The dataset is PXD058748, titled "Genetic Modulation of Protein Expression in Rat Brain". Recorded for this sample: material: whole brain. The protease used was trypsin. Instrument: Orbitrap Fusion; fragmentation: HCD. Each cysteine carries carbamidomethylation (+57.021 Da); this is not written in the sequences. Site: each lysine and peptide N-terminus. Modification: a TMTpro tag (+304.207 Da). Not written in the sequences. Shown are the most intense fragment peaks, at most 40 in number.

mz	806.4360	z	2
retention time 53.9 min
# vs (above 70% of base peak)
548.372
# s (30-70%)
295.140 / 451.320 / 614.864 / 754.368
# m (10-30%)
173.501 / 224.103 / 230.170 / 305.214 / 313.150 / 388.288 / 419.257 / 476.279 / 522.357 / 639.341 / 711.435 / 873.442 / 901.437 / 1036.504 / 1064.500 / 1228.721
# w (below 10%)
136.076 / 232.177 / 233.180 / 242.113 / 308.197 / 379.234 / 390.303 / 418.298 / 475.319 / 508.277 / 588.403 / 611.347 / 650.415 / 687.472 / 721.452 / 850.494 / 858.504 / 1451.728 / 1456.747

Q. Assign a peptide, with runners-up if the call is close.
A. NGYDFYPK (prob. 99%)

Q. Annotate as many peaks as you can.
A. 136.08 is imm(Y) | 305.21 is cleaved tag | 419.26 is b1 | 451.32 is y1 | 476.28 is b2 | 548.37 is y2 | 611.35 is a3 | 639.34 is b3 | 711.44 is y3 | 754.37 is b4 | 858.50 is y4 | 873.44 is a5 | 901.44 is b5 | 1036.50 is a6 | 1064.50 is b6

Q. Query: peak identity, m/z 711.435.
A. The ion at m/z 711.435 is y3, corresponding to the last 3 residues (YPK), charge 1+.

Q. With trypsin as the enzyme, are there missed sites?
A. No, none.

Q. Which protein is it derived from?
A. Tripeptidyl-peptidase 2 (Tpp2, Q64560), residues 116 to 123.